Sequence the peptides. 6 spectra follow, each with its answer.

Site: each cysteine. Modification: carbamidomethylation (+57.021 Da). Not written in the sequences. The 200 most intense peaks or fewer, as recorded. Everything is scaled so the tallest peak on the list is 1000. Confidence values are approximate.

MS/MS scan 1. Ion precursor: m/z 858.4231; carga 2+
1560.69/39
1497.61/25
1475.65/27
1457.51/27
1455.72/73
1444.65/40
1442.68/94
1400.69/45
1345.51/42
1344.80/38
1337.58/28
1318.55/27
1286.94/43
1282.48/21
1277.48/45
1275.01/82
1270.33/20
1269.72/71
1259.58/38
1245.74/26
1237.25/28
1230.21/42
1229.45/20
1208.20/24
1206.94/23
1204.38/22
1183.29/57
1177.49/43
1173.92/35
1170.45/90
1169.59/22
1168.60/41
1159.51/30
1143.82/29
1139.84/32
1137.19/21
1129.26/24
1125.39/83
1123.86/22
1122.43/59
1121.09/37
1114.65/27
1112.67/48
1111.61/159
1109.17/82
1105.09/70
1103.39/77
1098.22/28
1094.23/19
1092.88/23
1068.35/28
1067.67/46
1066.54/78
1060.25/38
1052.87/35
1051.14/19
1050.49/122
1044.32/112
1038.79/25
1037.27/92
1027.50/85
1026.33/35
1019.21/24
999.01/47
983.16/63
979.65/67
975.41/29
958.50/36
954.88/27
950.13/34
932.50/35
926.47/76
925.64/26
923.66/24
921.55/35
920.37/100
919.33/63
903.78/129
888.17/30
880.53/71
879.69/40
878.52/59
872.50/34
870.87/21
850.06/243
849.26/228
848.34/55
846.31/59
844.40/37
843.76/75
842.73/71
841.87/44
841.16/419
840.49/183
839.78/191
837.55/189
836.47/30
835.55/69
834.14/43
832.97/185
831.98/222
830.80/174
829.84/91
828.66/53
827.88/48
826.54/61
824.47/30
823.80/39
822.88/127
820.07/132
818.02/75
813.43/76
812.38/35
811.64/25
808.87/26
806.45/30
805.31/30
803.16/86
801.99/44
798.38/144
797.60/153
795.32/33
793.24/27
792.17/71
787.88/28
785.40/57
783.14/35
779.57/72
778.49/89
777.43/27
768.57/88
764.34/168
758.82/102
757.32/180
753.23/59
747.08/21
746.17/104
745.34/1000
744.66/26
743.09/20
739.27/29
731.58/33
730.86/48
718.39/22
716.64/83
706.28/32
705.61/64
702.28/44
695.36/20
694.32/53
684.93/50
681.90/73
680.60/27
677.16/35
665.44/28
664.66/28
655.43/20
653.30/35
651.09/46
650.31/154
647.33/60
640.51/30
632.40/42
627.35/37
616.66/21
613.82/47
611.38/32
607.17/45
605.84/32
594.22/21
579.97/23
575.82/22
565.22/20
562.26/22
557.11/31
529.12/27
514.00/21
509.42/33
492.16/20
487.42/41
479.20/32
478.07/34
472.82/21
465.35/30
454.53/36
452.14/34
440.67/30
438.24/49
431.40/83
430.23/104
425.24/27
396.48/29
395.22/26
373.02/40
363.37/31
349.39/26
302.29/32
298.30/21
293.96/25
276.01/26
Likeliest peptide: VINDYADQFGYGVVR [fairly high]
Matched peaks:
mz,ion
425.24,b4-NH3
430.23,y4
650.31,y6
797.60,y7
849.26,p-H2O²⁺
919.33,b8
1066.54,b9
1067.67,b9 isotope
1111.61,y10
1112.67,y10 isotope
1442.68,b13

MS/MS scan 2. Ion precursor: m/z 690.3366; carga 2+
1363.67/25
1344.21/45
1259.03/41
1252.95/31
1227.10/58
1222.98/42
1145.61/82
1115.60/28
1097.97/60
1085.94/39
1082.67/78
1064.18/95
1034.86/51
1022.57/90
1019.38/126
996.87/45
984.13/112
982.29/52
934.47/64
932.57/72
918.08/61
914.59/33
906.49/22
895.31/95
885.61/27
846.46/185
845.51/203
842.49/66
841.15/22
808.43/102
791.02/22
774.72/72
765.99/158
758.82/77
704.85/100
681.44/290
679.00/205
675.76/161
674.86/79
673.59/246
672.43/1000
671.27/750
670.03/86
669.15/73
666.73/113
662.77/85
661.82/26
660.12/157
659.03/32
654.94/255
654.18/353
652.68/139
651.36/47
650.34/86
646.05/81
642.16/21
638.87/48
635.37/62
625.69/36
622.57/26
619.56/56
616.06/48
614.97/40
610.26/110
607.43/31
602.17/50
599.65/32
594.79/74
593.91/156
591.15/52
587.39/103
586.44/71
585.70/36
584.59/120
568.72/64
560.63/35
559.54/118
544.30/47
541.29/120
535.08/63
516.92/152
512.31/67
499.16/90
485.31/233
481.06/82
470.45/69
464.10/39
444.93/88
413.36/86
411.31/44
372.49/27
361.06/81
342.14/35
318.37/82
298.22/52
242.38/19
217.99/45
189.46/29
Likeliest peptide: SDASSSSTATPAVAK [fairly high]
Matched peaks:
mz,ion
217.99,y2
361.06,b4
485.31,y5
535.08,b6
586.44,y6
681.44,p-H2O²⁺
845.51,y9
895.31,b10
914.59,y10-H2O
932.57,y10
1019.38,y11

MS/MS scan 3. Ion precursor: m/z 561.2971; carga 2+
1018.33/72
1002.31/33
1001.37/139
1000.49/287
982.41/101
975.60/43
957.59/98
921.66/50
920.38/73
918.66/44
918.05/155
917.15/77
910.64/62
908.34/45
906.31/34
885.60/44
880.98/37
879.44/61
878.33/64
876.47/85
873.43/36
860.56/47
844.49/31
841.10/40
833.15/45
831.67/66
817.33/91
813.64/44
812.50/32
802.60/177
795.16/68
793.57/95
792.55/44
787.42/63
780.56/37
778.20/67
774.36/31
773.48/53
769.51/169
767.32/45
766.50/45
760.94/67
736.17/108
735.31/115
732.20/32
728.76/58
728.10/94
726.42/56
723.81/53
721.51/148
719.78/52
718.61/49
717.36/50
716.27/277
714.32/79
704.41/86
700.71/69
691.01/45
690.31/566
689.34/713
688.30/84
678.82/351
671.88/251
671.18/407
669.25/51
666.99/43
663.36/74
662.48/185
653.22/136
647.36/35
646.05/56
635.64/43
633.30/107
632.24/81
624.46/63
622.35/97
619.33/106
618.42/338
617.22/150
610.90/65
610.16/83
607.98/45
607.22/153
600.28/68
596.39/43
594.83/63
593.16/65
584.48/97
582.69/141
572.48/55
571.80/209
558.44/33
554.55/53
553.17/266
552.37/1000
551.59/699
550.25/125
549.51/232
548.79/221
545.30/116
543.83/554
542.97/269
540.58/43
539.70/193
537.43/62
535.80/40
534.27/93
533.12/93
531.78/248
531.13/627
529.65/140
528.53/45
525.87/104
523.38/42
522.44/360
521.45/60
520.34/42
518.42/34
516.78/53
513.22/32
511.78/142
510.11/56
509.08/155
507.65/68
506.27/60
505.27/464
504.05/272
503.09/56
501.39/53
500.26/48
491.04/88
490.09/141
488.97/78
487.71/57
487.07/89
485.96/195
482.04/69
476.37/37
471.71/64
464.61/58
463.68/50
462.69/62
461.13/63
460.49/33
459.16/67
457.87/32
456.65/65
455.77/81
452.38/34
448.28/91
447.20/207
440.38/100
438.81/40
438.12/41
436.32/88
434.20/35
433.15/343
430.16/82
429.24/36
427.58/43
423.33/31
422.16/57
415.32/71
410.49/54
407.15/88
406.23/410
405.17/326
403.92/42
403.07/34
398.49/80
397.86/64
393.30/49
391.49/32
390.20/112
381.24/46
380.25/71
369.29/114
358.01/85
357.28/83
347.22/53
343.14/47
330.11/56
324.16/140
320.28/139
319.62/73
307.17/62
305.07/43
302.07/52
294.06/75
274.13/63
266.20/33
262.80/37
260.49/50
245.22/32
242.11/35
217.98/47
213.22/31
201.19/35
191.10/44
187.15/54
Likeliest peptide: GM[+15.9949]DIAIVTSAK [high]
Matched peaks:
mz,ion
302.07,b3-H2O
305.07,y3
405.17,a4
406.23,y4
407.15,y4 isotope
433.15,b4
434.20,b4 isotope
504.05,b5
505.27,y5
506.27,y5 isotope
552.37,p-H2O²⁺
617.22,b6
618.42,y6
619.33,y6 isotope
689.34,y7
716.27,b7
717.36,b7 isotope
802.60,y8
817.33,b8

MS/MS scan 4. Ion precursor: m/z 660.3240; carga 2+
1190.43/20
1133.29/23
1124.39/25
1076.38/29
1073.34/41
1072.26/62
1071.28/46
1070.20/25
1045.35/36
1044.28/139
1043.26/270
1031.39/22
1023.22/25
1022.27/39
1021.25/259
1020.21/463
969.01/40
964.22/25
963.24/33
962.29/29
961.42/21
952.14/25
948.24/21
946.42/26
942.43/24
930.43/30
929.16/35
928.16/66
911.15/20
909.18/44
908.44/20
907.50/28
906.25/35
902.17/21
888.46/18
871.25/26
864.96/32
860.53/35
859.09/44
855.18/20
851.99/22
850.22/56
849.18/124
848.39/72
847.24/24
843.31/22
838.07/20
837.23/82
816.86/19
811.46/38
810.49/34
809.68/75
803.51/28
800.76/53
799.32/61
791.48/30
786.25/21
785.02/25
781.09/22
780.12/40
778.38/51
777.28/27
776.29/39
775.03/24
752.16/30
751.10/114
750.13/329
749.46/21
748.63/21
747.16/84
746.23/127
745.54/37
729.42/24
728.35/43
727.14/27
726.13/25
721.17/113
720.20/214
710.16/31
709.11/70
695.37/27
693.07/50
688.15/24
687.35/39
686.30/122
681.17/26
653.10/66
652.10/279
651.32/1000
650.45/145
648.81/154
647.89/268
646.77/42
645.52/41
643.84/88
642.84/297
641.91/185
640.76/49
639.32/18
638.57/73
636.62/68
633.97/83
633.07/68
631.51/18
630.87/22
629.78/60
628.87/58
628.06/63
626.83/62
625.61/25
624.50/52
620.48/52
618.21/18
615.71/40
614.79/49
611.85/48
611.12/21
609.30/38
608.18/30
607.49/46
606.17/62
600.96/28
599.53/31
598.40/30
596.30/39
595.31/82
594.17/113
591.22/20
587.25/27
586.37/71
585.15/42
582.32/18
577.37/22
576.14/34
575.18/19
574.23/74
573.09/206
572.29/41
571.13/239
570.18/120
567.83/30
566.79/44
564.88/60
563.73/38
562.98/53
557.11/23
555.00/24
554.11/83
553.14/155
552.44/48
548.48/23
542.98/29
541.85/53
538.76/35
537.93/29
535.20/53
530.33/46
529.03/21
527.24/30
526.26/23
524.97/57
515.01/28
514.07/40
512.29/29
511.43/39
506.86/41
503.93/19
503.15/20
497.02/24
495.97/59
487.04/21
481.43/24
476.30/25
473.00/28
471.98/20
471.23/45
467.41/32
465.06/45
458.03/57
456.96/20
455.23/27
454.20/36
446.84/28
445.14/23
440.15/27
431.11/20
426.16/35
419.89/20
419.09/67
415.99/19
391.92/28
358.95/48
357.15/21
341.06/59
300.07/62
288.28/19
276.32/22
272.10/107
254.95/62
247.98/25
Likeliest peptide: WIGNVGVENM[+15.9949]GK [high]
Matched peaks:
mz,ion
272.10,a2
300.07,b2
465.06,y4
553.14,b5-NH3
570.18,b5
594.17,y5
651.32,p-H2O²⁺
726.13,b7
750.13,y7
751.10,y7 isotope
837.23,b8-H2O
838.07,b8-H2O isotope
849.18,y8
850.22,y8 isotope
855.18,b8
963.24,y9
964.22,y9 isotope
1020.21,y10
1021.25,y10 isotope

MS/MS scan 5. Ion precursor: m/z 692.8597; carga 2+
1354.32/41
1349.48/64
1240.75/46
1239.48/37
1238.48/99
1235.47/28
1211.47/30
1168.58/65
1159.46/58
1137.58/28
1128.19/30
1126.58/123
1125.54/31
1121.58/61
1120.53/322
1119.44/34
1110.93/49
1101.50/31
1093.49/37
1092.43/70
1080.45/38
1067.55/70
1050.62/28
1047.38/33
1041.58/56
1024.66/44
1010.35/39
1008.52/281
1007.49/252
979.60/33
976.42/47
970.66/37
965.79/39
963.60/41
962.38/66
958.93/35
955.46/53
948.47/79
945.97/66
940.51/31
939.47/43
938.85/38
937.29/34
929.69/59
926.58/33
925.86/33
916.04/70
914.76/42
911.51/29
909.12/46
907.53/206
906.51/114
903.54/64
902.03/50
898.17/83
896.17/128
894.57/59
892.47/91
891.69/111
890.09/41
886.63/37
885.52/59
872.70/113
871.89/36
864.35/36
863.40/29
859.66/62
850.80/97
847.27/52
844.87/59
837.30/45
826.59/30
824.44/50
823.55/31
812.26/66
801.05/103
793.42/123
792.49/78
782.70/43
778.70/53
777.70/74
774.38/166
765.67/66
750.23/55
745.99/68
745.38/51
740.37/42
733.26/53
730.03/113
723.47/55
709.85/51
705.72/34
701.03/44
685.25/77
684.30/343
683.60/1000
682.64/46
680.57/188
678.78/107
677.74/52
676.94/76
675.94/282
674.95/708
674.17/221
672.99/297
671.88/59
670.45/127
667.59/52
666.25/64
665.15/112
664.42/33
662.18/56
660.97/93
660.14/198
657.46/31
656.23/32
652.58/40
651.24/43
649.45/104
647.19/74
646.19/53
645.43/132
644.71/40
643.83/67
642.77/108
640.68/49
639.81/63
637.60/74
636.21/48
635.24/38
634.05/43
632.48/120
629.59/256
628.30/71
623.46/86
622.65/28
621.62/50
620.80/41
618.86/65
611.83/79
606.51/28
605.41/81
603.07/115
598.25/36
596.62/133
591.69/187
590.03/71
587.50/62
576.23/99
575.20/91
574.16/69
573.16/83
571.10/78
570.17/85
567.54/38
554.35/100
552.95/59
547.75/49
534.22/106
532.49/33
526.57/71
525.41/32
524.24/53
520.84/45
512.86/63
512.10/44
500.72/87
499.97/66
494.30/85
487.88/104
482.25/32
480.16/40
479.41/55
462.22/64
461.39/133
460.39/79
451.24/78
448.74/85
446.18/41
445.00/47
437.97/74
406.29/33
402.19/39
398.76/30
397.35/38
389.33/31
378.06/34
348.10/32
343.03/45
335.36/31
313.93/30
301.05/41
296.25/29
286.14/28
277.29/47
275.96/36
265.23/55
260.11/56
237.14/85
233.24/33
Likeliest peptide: TYITNFNAALEK [high]
Matched peaks:
mz,ion
237.14,a2
389.33,y3
460.39,y4
461.39,b4-H2O
575.20,b5-H2O
576.23,b5-NH3
645.43,y6
683.60,p-H2O²⁺
740.37,b6
774.38,y7-H2O
792.49,y7
906.51,y8
907.53,b8-H2O
1007.49,y9
1120.53,y10
1121.58,y10 isotope
1238.48,b11
1239.48,b11 isotope

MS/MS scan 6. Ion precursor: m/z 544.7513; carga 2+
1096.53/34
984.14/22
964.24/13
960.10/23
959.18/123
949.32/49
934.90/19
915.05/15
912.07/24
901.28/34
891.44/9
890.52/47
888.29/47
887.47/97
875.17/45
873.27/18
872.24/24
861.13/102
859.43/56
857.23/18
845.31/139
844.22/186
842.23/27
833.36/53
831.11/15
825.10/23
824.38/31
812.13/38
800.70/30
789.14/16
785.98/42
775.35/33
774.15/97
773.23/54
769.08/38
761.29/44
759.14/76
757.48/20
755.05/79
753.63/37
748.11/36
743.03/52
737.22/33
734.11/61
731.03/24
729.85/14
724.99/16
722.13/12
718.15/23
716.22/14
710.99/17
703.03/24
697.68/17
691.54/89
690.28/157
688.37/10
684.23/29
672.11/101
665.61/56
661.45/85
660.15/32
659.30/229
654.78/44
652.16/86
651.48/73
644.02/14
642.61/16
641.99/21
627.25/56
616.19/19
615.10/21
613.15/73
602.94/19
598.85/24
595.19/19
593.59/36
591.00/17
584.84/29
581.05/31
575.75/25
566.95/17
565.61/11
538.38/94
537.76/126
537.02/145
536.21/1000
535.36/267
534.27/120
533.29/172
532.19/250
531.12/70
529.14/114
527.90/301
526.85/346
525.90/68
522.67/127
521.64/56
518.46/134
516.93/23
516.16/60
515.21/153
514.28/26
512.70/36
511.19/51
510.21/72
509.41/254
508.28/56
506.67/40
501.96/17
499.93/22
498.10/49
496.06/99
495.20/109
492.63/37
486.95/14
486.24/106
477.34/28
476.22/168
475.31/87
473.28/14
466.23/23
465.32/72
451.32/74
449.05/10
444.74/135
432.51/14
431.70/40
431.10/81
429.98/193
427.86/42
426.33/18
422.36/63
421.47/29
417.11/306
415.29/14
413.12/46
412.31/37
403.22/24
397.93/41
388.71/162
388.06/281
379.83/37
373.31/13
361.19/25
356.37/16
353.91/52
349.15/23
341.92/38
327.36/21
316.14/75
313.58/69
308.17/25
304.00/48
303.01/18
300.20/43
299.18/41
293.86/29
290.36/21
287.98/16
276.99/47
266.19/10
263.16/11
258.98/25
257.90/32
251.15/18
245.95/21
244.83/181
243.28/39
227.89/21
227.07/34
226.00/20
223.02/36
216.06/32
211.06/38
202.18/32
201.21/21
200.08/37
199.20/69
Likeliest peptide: DEANLENQR [fairly high]
Matched peaks:
mz,ion
244.83,b2
417.11,y3
429.98,b4
659.30,y5
660.15,y5 isotope
672.11,b6
773.23,y6
844.22,y7

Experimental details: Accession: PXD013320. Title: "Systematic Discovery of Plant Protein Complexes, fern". Organism of origin: Ceratopteris richardii. Proteins were cut into peptides with trypsin. Instrument = Orbitrap Fusion. Fragment m/z values are accurate only to about 0.5.